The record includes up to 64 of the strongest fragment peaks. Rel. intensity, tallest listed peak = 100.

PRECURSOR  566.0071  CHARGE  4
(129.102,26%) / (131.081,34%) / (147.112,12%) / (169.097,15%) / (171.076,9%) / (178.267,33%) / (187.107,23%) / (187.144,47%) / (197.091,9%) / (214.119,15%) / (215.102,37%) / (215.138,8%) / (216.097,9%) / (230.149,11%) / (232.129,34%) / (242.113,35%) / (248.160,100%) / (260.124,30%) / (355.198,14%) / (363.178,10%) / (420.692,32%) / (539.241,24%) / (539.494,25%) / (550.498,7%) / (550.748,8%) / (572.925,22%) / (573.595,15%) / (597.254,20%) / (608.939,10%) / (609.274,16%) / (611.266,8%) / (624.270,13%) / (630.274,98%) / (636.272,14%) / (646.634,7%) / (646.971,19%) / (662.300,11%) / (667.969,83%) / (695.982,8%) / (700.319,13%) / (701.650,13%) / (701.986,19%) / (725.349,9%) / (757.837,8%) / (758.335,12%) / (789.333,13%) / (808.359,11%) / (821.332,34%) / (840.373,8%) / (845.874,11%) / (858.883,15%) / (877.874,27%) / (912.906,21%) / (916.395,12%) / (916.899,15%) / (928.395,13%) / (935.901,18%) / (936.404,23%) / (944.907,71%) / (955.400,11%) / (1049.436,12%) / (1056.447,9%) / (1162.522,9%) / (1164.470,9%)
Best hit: not identified
Measured neutral mass: 2259.999 Da

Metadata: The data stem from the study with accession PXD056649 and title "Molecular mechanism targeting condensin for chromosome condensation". The sample was prepared from Saccharomyces cerevisiae. Digestion enzyme: trypsin. Tandem mass spectra were obtained on Orbitrap Fusion Lumos.